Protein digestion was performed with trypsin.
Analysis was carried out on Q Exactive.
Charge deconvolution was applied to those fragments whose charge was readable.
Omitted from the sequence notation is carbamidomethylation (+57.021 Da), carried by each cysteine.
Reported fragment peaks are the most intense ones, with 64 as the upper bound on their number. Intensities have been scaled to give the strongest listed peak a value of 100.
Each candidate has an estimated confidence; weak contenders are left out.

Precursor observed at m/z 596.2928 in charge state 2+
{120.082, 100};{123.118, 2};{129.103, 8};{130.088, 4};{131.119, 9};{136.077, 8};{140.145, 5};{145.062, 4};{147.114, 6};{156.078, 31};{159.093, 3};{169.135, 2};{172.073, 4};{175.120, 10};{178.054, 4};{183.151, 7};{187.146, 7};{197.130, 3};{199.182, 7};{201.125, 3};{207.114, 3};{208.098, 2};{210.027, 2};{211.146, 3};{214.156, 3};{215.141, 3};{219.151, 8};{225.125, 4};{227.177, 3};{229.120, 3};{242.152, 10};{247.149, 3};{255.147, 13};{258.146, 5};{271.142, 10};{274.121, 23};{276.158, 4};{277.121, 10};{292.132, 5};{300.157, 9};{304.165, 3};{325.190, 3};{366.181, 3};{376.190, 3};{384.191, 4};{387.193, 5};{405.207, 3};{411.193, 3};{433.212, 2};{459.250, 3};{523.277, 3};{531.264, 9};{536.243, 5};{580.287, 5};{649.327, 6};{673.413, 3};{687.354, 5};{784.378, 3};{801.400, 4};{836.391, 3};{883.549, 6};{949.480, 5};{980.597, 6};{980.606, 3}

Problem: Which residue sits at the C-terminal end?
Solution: H, histidine.

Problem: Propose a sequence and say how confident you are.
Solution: GSFVNGVFEVH
Assignment confidence: confident, 99%

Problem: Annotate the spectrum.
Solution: 156.08 = y1 | 255.15 = y2 | 384.19 = y3 | 531.26 = y4 | 687.35 = y6 | 801.40 = y7 | 145.06 = b2 | 292.13 = b3 | 366.18 = y3-H2O | 274.12 = b3-H2O | 172.07 = NG internal | 201.13 = EV-CO internal | 229.12 = EV internal | 271.14 = VNG internal | 277.12 = FE internal | 304.17 = GVF internal | 376.19 = VFE internal | 433.21 = GVFE internal | 120.08 = imm. F

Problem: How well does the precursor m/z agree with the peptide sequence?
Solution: The calculated m/z is 596.2933, so the error is -0.8 ppm.

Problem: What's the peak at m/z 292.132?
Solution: What appears at m/z 292.132 is b3, namely the first 3 residues (GSF), charge 1+.

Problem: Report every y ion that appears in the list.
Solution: y1, y2, y3, y4, y6 and y7.